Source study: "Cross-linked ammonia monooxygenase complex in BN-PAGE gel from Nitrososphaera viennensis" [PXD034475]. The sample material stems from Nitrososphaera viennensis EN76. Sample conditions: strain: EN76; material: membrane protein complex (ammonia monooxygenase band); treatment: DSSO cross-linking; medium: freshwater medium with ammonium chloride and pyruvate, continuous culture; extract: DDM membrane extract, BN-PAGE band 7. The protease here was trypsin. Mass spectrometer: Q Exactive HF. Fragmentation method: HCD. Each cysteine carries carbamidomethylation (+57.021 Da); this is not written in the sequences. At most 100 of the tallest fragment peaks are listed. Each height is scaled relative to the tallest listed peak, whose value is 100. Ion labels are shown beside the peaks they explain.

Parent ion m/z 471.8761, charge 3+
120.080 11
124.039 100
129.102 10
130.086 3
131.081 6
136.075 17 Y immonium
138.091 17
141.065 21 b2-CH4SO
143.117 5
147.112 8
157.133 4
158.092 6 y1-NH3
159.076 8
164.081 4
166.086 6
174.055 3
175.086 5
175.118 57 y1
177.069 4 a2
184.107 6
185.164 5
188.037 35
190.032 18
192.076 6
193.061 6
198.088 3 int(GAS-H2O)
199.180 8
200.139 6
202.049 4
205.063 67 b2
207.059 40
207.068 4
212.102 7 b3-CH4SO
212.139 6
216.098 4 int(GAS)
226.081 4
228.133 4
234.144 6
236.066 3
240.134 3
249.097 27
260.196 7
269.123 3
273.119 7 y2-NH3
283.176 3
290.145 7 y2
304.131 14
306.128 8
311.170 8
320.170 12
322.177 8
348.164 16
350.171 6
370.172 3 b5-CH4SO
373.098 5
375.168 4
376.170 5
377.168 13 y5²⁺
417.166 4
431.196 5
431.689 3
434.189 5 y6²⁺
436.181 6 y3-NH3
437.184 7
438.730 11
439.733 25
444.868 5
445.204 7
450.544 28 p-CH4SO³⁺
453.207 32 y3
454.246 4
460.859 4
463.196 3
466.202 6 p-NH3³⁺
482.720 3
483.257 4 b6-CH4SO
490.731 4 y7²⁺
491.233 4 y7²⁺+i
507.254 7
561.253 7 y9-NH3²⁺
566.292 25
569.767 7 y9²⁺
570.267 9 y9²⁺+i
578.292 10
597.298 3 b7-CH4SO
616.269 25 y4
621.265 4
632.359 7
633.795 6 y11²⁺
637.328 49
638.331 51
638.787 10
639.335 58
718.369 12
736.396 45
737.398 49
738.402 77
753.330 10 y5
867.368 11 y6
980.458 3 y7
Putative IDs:
* M[+15.9949]GASALNHYYDR [0.99]
Formula: C60H88N18O20S
Theoretical neutral mass: 1412.6143 Da
Precursor mass error: -5.5 ppm
Matched intensity: 29%
Bond coverage: 10 of 11
Species: Nitrososphaera viennensis
Measured neutral mass: 1412.606 Da